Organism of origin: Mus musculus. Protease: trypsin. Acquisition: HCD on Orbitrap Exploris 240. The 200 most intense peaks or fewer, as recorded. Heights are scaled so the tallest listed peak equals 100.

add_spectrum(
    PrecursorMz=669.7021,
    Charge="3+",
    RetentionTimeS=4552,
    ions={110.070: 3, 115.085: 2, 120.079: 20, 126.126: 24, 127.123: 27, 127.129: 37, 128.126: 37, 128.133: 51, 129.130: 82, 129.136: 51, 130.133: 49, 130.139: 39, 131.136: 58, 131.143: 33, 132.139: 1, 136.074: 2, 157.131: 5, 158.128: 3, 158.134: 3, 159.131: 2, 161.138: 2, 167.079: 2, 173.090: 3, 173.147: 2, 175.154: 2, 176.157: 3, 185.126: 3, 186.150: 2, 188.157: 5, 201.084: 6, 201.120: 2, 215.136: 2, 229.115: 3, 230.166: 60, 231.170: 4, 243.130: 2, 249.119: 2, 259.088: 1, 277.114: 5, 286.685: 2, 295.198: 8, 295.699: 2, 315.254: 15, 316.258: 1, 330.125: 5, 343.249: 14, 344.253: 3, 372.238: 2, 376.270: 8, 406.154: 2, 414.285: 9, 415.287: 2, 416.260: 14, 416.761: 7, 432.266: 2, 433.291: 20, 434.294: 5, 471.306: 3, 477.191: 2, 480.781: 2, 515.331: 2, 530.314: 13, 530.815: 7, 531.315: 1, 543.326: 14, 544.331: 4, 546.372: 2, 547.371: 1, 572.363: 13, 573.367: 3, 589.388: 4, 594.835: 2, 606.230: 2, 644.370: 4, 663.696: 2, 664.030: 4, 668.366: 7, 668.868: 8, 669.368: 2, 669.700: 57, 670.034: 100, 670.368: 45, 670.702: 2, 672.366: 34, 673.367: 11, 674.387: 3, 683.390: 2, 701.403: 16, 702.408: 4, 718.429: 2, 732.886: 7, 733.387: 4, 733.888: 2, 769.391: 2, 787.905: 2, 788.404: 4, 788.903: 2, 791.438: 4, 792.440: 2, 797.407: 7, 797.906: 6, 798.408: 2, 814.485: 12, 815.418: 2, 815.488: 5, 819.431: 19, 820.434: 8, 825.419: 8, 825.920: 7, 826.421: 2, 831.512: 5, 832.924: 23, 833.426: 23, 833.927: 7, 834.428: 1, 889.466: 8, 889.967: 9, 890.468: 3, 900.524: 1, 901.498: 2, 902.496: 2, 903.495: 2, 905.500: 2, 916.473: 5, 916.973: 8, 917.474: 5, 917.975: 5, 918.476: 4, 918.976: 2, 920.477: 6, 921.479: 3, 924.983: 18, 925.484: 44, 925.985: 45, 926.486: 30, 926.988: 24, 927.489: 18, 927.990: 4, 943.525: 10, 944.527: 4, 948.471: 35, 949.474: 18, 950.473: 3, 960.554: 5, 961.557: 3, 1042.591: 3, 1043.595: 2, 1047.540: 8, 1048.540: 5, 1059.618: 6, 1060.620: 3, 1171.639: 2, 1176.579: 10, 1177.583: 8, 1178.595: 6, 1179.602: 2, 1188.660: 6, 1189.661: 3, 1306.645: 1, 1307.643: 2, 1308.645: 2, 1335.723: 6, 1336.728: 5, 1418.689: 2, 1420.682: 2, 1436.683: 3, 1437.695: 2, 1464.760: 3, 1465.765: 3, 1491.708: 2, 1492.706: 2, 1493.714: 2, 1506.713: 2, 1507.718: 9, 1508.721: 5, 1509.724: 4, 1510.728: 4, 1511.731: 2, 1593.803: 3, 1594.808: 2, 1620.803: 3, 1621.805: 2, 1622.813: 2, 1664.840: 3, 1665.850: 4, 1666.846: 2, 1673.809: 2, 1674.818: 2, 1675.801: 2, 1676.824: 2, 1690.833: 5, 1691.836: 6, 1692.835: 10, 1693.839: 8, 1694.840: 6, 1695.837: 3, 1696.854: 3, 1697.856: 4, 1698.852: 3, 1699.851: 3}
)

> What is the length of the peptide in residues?
13 amino acid residues.

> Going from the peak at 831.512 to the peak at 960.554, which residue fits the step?
The observed gap, 129.042, agrees with the residue mass of glutamate (E), 129.043.

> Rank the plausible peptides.
(tmt)-IAEEFEVELERGK(tmt) 0.99

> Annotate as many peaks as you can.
{"376.270": "y1", "433.291": "y2", "589.388": "y3", "295.198": "y3^2", "718.429": "y4", "831.512": "y5", "416.260": "y5^2", "960.554": "y6", "480.781": "y6^2", "1059.618": "y7", "530.314": "y7^2", "1188.660": "y8", "594.835": "y8^2", "1335.723": "y9", "1464.760": "y10", "732.886": "y10^2", "1593.803": "y11", "797.407": "y11^2", "1664.840": "y12", "832.924": "y12^2", "343.249": "b1", "414.285": "b2", "543.326": "b3", "672.366": "b4", "819.431": "b5", "948.471": "b6", "1047.540": "b7", "1176.579": "b8", "787.905": "b11^2", "572.363": "y3-NH3", "286.685": "y3-NH3^2", "701.403": "y4-NH3", "814.485": "y5-NH3", "943.525": "y6-NH3", "1042.591": "y7-NH3", "1171.639": "y8-NH3", "788.404": "y11-H2O^2", "315.254": "a1", "515.331": "a3", "644.370": "a4", "791.438": "a5", "920.477": "a6", "663.696": "parent-H2O^3", "664.030": "parent-NH3^3", "669.700": "parent^3", "173.090": "internal AE-CO", "201.084": "internal AE", "201.120": "internal EV-CO", "215.136": "internal EL-CO", "229.115": "internal EV", "243.130": "internal EL", "249.119": "internal EF-CO", "259.088": "internal EE", "277.114": "internal EF", "330.125": "internal AEE", "406.154": "internal EEF", "477.191": "internal AEEF", "120.079": "imm. F", "230.166": "intact tag", "126.126": "reporter", "127.123": "reporter", "127.129": "reporter", "128.126": "reporter", "128.133": "reporter", "129.130": "reporter", "129.136": "reporter", "130.133": "reporter", "130.139": "reporter", "131.136": "reporter", "131.143": "reporter", "132.139": "reporter+i", "231.170": "intact tag+i", "295.699": "y3^2+i", "316.258": "a1+i", "344.253": "b1+i", "415.287": "b2+i", "416.761": "y5^2+i", "434.294": "y2+i", "530.815": "y7^2+i", "531.315": "y7^2+2i", "544.331": "b3+i", "573.367": "y3-NH3+i", "670.034": "parent^3+i", "670.368": "parent^3+2i", "670.702": "parent^3+3i", "673.367": "b4+i", "702.408": "y4-NH3+i", "733.387": "y10^2+i", "733.888": "y10^2+2i", "788.903": "y11-H2O^2+i", "792.440": "a5+i", "797.906": "y11^2+i", "798.408": "y11^2+2i", "815.488": "y5-NH3+i", "820.434": "b5+i", "833.426": "y12^2+i", "833.927": "y12^2+2i", "834.428": "y12^2+3i", "921.479": "a6+i", "944.527": "y6-NH3+i", "949.474": "b6+i", "950.473": "b6+2i", "961.557": "y6+i", "1043.595": "y7-NH3+i", "1048.540": "b7+i", "1060.620": "y7+i", "1177.583": "b8+i", "1178.595": "b8+2i", "1179.602": "b8+3i", "1189.661": "y8+i", "1336.728": "y9+i", "1465.765": "y10+i", "1594.808": "y11+i", "1665.850": "y12+i", "1666.846": "y12+2i"}

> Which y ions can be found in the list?
y1, y2, y3, y4, y5, y6, y7, y8, y9, y10, y11 and y12.